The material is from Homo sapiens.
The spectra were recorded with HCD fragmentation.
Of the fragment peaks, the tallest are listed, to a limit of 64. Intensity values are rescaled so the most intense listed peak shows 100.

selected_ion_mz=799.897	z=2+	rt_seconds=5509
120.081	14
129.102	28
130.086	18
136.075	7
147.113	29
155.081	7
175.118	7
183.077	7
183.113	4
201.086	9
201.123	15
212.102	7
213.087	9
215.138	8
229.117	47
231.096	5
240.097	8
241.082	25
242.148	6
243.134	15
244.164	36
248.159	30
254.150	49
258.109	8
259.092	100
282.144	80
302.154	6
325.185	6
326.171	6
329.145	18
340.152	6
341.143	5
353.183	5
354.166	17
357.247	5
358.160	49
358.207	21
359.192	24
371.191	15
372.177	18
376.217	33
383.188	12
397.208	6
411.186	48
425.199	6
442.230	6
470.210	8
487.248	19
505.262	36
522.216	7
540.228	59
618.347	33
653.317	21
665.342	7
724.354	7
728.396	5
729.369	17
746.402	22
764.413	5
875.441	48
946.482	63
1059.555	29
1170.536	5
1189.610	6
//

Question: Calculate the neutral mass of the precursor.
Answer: M = (m/z − 1.00728) × 2 = 1597.779 Da.

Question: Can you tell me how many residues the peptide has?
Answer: Peptide length = 14 residues.

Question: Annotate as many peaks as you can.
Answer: y1 (147.11) | y2 (248.16) | y3 (376.22) | y4 (505.26) | y5 (618.35) | y6 (746.40) | y7 (875.44) | y8 (946.48) | y9 (1059.56) | b2 (183.08) | b3 (282.14) | b4 (411.19) | b5 (540.23) | b6 (653.32) | b7 (724.35) | y1-18 (129.10) | y1-17 (130.09) | y3-18 (358.21) | y3-17 (359.19) | y4-18 (487.25) | y6-18 (728.40) | y6-17 (729.37) | b5-18 (522.22) | a2 (155.08) | a3 (254.15) | int. AE (201.09) | int. VE-28 (201.12) | int. EL-28 (215.14) | int. VE (229.12) | int. EE-28 (231.10) | int. EQ-18 (240.10) | int. EE-18 (241.08) | int. QL (242.15) | int. EL (243.13) | int. EQ (258.11) | int. EE (259.09) | int. AEQ (329.15) | int. VEE-18 (340.15) | int. EQL-18 (353.18) | int. EEL-18 (354.17) | int. VEE (358.16) | int. EQL (371.19) | int. EEL (372.18) | int. LAEQ (442.23)

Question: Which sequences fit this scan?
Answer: [Gln->pyro-Glu]-QAVEELAEQLEQTK 99%

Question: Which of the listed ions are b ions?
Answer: b2, b3, b4, b5, b6 and b7.

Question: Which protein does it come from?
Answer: Myosin-9 (MYH9, P35579), residues 1196 to 1209.

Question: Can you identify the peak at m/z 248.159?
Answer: m/z 248.159 is identified as y2, representing the last 2 residues (TK), charge 1+.

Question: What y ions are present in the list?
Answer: y1, y2, y3, y4, y5, y6, y7, y8 and y9.